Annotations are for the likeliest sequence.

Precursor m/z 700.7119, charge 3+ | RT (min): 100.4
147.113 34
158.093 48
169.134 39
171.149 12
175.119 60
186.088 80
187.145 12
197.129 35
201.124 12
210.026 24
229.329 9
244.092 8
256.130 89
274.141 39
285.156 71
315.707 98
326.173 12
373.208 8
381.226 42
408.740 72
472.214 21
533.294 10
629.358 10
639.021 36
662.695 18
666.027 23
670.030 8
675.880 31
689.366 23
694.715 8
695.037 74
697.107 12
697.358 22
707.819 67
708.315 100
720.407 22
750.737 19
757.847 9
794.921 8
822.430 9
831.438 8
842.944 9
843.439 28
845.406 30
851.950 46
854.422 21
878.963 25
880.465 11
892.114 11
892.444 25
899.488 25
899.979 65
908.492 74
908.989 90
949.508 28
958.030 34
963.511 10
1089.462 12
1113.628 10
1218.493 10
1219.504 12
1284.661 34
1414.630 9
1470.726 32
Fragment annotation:
158.093  a2
175.119  y1
186.088  b2
201.124  internal TV
285.156  b3
315.707  y5^2
408.740  y7^2
639.021  y17^3
662.695  y18^3
694.715  prec-18^3
695.037  prec-17^3
794.921  y14^2
842.944  y15-18^2
843.439  y15-17^2
851.950  y15^2
899.488  y16-18^2
899.979  y16-17^2
908.492  y16^2
908.989  y16^2 M+1
949.508  y17-17^2
958.030  y17^2
963.511  b18^2
1284.661  b12
1470.726  b14
Top candidate: NAVLNTEARTVDADVLSRR
Reliability: 0.90
Calculated mass: 2099.1083 Da | Bonds covered: 8 of 18 | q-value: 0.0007 | Protein: BOS complex subunit NCLN (Ncln, Q8VCM8) | Organism: Mus musculus | Neutral mass: 2099.114 Da | Residues whose order the peaks leave open: T6-D12, A13-D14, V15-R18

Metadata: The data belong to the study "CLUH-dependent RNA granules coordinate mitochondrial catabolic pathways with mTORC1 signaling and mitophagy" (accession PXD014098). Origin (species): Mus musculus. The sample: material: primary hepatocytes; genotype: liver-specific Cluh knockout. Cleaved with trypsin. Fragmentation: HCD; instrument: Q Exactive.